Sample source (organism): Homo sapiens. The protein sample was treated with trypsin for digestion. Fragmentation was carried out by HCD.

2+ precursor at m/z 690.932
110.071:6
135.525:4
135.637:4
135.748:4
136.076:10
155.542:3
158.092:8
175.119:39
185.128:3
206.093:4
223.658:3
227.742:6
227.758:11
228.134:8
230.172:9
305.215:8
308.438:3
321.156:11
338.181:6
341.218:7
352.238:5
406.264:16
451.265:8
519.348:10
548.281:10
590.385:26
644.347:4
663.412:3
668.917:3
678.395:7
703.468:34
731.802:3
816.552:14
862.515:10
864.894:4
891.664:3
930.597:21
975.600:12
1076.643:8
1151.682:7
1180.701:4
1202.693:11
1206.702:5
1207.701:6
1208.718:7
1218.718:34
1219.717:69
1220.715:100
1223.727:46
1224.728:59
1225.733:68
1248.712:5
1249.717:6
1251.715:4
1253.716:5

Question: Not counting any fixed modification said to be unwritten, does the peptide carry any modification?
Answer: Yep: a TMTpro tag on the N-terminus.

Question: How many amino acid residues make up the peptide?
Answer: Its length is 9 residues.

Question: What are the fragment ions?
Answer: y1 +R 175.12, y2 +Y 338.18, y3 +I 451.27, y5 +LN 678.40, y7 +AL 862.52, y8 +I 975.60, b1 +(tmtpro)-T 406.26, b2 +I 519.35, b3 +A 590.39, b4 +L 703.47, b5 +L 816.55, b6 +N 930.60, y1-NH3 158.09, y2-NH3 321.16, y4-NH3 548.28, LLN internal 341.22, imm(Y) 136.08, tag ion 305.22

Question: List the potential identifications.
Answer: (tmtpro)-TIALLNIYR
Posterior probability: 0.99